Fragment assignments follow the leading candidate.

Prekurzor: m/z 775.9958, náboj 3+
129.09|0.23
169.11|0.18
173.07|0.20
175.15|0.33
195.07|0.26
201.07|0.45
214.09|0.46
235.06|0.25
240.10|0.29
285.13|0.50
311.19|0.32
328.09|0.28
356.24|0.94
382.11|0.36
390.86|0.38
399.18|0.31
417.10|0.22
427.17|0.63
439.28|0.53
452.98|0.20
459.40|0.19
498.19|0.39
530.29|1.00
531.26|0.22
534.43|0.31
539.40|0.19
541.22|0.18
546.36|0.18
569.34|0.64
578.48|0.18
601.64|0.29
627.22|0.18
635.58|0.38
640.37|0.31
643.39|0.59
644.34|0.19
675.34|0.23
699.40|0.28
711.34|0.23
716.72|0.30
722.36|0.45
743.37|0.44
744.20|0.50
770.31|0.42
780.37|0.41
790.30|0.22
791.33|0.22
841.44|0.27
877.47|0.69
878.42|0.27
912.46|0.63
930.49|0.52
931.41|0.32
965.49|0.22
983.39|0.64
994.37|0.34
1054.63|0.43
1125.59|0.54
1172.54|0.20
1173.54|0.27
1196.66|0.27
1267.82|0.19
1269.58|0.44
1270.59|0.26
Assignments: 175.15 y1 +R, 173.07 y3++ +IG, 459.40 y4 +N, 530.29 y5 +A, 643.39 y6 +I, 780.37 y7 +H, 390.86 y7++, 877.47 y8 +P, 439.28 y8++, 534.43 y10++ +CS, 1269.58 y12 +SD, 635.58 y12++, 214.09 y2-H2O, 328.09 y3-NH3, 912.46 y17-H3PO4++, 743.37 p-H3PO4+++, 770.31 p-H2O+++, 531.26 y5 isotope, 644.34 y6 isotope, 878.42 y8 isotope, 1270.59 y12 isotope
Candidate: QM[Oxidation]EKDET[Phospho]VSDCSPHIANIGR
Reliability: unlikely
Other candidates: QM[Oxidation]EKDETVS[Phospho]DCSPHIANIGR - unlikely; QM[Oxidation]EKDETVSDCS[Phospho]PHIANIGR - unlikely
The doubt is over which residue is modified.
From protein: F-actin-capping protein subunit beta (Capzb, Q5XI32)
Residues: 196-215
Protein's organism: Rattus norvegicus
Precursor neutral mass: 2324.966 Da

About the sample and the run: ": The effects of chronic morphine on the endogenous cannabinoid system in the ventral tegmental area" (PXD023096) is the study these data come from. Sample origin: Rattus norvegicus. These spectra were measured on Orbitrap Fusion Lumos. Expect fragment mass errors of up to 0.5 m/z.